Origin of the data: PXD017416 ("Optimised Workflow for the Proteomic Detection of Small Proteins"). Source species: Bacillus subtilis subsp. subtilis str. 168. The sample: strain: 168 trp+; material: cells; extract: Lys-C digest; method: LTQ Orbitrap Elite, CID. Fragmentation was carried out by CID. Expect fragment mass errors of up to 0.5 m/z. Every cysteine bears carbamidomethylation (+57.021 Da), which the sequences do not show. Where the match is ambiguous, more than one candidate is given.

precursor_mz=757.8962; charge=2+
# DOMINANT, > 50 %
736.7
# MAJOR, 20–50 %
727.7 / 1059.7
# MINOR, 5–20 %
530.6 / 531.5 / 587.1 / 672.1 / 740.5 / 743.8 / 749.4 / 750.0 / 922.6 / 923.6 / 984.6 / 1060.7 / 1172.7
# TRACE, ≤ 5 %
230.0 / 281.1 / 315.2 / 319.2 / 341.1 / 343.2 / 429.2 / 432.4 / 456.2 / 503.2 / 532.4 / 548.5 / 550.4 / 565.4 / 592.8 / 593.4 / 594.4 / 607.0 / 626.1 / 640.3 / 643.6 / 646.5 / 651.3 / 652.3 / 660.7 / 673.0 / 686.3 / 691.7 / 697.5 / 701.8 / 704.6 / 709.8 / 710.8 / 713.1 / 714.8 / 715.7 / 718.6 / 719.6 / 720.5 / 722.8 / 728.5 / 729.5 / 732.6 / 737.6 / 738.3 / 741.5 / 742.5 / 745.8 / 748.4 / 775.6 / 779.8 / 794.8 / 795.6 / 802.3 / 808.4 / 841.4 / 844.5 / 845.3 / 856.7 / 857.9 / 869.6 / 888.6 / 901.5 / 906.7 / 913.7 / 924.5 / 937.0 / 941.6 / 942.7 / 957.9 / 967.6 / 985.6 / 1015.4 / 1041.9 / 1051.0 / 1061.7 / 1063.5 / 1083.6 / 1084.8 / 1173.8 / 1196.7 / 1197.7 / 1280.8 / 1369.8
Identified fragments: y3 +TAK (319.2) | y5 +VI (531.5) | y6 +D (646.5) | y7 +E (775.6) | y8 +F (922.6) | y9 +H (1059.7) | y9 2+ (530.6) | y10 +I (1172.7) | y10 2+ (587.1) | y11 2+ +I (643.6) | y12 2+ +G (672.1) | b3 +[+43.0058]-EGI (343.2) | b5 +IH (593.4) | b6 +F (740.5) | b8 +ED (984.6) | b9 +V (1083.6) | b10 +I (1196.7) | a3 (315.2) | y5 M+1 (532.4) | b5 M+1 (594.4) | b6 M+1 (741.5) | y8 M+1 (923.6) | b8 M+1 (985.6) | y9 M+1 (1060.7) | y10 M+1 (1173.8) | b10 M+1 (1197.7)
Candidates, best first:
#1 [+43.0058]-EGIIHFEDVITAK [0.90]
Modifications: carbamylation on the N-terminus
Chemical formula: C68H107N17O22
Calculated mass: 1513.7777 Da
Explained intensity: 39%
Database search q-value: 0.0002
Protein: Uncharacterized protein YccF (yccF, O34478)
Location: 137-149
Taxon: Bacillus subtilis
Measured neutral mass: 1513.778 Da
Residues the ladder does not order: T11-K13